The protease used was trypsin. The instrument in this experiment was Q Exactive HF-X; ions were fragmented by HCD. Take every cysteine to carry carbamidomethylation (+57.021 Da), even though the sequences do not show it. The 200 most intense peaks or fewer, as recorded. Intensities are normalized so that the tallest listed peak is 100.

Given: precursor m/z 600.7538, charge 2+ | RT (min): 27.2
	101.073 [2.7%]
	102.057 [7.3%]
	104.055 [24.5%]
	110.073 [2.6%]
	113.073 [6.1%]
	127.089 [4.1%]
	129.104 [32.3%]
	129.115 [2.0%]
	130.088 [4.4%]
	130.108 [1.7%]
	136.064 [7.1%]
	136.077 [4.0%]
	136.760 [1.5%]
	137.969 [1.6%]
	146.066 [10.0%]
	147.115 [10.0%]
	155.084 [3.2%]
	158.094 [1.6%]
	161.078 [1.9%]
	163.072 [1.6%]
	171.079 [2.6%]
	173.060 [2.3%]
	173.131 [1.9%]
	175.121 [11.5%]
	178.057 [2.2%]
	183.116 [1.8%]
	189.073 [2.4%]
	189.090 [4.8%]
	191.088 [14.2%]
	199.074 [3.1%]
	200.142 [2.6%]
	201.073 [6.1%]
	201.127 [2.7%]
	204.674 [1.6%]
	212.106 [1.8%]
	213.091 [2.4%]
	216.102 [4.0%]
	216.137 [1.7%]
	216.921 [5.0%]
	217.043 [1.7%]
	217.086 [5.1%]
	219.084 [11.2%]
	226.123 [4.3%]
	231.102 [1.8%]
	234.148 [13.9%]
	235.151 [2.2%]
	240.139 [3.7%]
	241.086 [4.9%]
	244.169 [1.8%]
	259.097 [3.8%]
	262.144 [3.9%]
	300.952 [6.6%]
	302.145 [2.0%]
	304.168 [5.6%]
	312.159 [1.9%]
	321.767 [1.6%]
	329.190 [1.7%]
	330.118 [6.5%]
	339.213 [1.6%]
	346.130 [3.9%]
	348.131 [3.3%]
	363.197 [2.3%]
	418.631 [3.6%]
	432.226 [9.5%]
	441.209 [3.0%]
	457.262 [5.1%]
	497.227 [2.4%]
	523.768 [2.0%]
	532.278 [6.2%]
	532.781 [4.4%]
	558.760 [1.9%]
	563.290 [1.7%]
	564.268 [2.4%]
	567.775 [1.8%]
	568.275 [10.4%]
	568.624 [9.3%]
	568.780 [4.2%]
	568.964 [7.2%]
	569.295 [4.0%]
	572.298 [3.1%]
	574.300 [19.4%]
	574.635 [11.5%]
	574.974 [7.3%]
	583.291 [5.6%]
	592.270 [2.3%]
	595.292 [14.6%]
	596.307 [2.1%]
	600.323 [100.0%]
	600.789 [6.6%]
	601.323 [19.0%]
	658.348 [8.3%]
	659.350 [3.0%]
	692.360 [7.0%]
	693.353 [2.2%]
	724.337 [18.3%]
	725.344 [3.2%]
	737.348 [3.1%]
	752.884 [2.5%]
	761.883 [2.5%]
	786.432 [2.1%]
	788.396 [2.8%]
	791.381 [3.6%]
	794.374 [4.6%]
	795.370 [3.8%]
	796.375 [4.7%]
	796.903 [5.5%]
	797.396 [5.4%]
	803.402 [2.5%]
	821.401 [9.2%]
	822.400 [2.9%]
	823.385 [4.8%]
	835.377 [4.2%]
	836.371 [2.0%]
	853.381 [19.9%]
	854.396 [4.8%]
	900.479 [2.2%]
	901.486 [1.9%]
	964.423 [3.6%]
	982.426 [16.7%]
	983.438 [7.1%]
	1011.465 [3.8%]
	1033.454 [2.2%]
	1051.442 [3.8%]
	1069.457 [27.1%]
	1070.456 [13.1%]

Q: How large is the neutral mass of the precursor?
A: Evaluating 2 × (m/z − 1.00728) gives 1199.493 Da.

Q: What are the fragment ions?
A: 101.073 = immonium Q | 102.057 = immonium E | 104.055 = immonium M | 129.115 = immonium R | 136.077 = immonium Y | 158.094 = y1-17 | 175.121 = y1 | 191.088 = a2 | 201.073 = b2-18 | 219.084 = b2 | 304.168 = y2 | 330.118 = b3-18 | 346.130 = int(SEE) | 348.131 = b3 | 432.226 = y3 | 595.292 = y4 | 724.337 = y5 | 725.344 = y5 13C | 835.377 = y6-18 | 853.381 = y6 | 964.423 = y7-18 | 982.426 = y7 | 983.438 = y7 13C | 1051.442 = y8-18 | 1069.457 = y8 | 1070.456 = y8 13C

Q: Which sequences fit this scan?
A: MSEEEYQER
P(correct): 99%